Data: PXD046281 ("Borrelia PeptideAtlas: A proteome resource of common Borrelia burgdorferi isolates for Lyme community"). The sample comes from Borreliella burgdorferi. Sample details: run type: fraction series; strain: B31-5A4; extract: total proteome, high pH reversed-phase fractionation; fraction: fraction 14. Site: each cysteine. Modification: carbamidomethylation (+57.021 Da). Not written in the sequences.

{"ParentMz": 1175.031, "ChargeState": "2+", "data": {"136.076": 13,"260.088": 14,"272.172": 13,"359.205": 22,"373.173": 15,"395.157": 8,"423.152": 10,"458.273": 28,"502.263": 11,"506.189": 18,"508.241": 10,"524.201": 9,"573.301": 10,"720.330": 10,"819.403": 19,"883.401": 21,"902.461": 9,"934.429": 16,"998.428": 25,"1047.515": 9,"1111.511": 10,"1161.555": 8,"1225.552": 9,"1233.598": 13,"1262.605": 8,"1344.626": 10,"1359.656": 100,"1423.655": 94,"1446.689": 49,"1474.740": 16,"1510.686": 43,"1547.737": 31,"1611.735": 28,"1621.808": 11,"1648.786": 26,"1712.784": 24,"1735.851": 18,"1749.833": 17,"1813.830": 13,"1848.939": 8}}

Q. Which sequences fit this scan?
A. ISGDYTTTSPTNIDYM[Oxidation]DVSPR, probability 99%

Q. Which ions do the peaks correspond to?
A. 272.172 is y2 | 359.205 is y3 | 458.273 is y4 | 573.301 is y5 | 720.330 is y6 | 883.401 is y7 | 998.428 is y8 | 1111.511 is y9 | 1225.552 is y10 | 1423.655 is y12 | 1510.686 is y13 | 1611.735 is y14 | 1712.784 is y15 | 1813.830 is y16 | 373.173 is b4 | 819.403 is y7-CH4SO | 934.429 is y8-CH4SO | 1047.515 is y9-CH4SO | 1161.555 is y10-CH4SO | 1262.605 is y11-CH4SO | 1359.656 is y12-CH4SO | 1446.689 is y13-CH4SO | 1547.737 is y14-CH4SO | 1648.786 is y15-CH4SO | 1749.833 is y16-CH4SO | 260.088 is SGD internal | 423.152 is SGDY internal | 136.076 is Imm-Y

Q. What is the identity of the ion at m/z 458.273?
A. m/z 458.273 is due to y4, that is, the last 4 residues (VSPR), charge 1+.